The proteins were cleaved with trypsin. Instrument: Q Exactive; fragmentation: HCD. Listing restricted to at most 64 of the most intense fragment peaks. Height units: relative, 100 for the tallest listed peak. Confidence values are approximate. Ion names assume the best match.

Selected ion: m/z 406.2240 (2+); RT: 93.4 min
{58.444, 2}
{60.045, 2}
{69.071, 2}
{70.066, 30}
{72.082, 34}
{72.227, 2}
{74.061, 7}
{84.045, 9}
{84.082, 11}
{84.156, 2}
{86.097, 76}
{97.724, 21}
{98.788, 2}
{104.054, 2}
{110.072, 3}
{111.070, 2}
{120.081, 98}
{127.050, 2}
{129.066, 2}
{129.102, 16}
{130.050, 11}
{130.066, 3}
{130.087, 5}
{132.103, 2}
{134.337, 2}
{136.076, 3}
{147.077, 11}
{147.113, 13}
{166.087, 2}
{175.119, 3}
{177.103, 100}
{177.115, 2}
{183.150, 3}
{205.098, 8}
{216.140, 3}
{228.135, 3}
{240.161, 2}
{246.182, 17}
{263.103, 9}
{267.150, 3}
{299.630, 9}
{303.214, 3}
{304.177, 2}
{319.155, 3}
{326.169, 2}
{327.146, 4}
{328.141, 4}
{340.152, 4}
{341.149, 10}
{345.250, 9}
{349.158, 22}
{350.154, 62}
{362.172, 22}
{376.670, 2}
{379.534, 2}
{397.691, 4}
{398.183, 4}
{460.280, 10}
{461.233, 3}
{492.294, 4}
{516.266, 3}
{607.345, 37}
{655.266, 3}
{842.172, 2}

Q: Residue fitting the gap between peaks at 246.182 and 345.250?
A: A residue mass of 99.068, that of valine (V), matches the observed gap of 99.068.

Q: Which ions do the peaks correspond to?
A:
  147.113 y1+ +K
  246.182 y2+ +V
  345.250 y3+ +V
  460.280 y4+ +D
  607.345 y5+ +F
  304.177 y5++
  205.098 b2+ +GF
  129.102 y1-H2O+
  130.087 y1-NH3+
  177.103 a2+
  263.103 int FD
  362.172 int FDV
  72.082 imm. V
  84.082 imm. K-NH3
  120.081 imm. F

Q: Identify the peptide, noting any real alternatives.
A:
1) GFFDVVK	0.98

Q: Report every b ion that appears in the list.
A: b2.

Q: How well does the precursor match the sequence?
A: m/z (calc) = 406.2211; error = +7.2 ppm.